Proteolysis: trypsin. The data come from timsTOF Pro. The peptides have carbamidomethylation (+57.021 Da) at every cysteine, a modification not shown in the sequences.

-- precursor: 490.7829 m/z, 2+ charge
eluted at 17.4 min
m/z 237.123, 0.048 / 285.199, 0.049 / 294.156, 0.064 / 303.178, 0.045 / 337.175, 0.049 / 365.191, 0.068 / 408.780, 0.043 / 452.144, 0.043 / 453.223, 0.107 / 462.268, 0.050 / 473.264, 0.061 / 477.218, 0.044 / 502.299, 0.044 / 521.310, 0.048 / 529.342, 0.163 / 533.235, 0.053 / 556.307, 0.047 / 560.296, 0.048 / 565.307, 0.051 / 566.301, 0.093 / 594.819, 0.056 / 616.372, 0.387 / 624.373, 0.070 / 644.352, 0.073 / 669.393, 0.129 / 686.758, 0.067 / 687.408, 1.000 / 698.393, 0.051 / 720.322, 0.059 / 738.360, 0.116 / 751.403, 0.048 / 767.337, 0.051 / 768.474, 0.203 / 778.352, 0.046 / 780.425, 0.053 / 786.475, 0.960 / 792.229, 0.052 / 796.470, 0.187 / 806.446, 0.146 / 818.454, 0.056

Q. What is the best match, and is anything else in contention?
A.
  GHVASLLQR [99%]

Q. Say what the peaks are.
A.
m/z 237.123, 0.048 ? / 285.199, 0.049 ? / 294.156, 0.064 b3 / 303.178, 0.045 y2 / 337.175, 0.049 ? / 365.191, 0.068 b4 / 408.780, 0.043 ? / 452.144, 0.043 ? / 453.223, 0.107 ? / 462.268, 0.050 y8^2 / 473.264, 0.061 ? / 477.218, 0.044 ? / 502.299, 0.044 ? / 521.310, 0.048 ? / 529.342, 0.163 y4 / 533.235, 0.053 ? / 556.307, 0.047 ? / 560.296, 0.048 ? / 565.307, 0.051 b6 / 566.301, 0.093 ? / 594.819, 0.056 ? / 616.372, 0.387 y5 / 624.373, 0.070 ? / 644.352, 0.073 ? / 669.393, 0.129 y6-18 / 686.758, 0.067 ? / 687.408, 1.000 y6 / 698.393, 0.051 ? / 720.322, 0.059 ? / 738.360, 0.116 ? / 751.403, 0.048 ? / 767.337, 0.051 ? / 768.474, 0.203 y7-18 / 778.352, 0.046 ? / 780.425, 0.053 ? / 786.475, 0.960 y7 / 792.229, 0.052 ? / 796.470, 0.187 ? / 806.446, 0.146 b8 / 818.454, 0.056 ?

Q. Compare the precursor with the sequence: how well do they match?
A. The computed m/z is 490.7854; the error is therefore -5.2 ppm.

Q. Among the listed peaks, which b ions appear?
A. b3, b4, b6 and b8.